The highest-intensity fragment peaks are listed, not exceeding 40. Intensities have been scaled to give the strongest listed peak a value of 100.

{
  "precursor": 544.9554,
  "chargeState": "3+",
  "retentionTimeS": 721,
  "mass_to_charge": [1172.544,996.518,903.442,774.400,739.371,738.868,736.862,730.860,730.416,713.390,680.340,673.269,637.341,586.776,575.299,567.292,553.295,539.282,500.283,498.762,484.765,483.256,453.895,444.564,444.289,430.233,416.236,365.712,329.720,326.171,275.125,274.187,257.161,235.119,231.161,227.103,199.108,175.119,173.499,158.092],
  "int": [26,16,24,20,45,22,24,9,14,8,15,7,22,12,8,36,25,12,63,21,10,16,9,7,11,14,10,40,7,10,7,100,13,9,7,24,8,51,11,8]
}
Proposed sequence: (+304.21)-RPGDEHHPEVR
Probability: 99%
Formula: C63[13C]7H110N22[15N]2O21
Monoisotopic mass: 1631.8453 Da
Precursor error: -0.6 ppm
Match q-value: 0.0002
Ion assignments: 175.119 y1, 274.187 y2, 500.283 y4, 637.341 y5, 774.400 y6, 903.442 y7, 1172.544 y10, 586.776 y10^2+, 231.161 b1^2+, 730.416 b4, 365.712 b4^2+, 430.233 b5^2+, 996.518 b6, 498.762 b6^2+, 567.292 b7^2+, 680.340 b9^2+, 158.092 y1-17, 257.161 y2-17, 483.256 y4-17, 713.390 b4-17, 539.282 parent-17^3+, 199.108 internal PE-28, 227.103 internal PE, 235.119 internal HP, 275.125 internal HH, 326.171 internal PEV, 673.269 internal PGDEHH

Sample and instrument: Source species: Rattus norvegicus. Sample details: material: whole brain. Protease: trypsin. MS2 spectra: HCD, acquired on Orbitrap Fusion.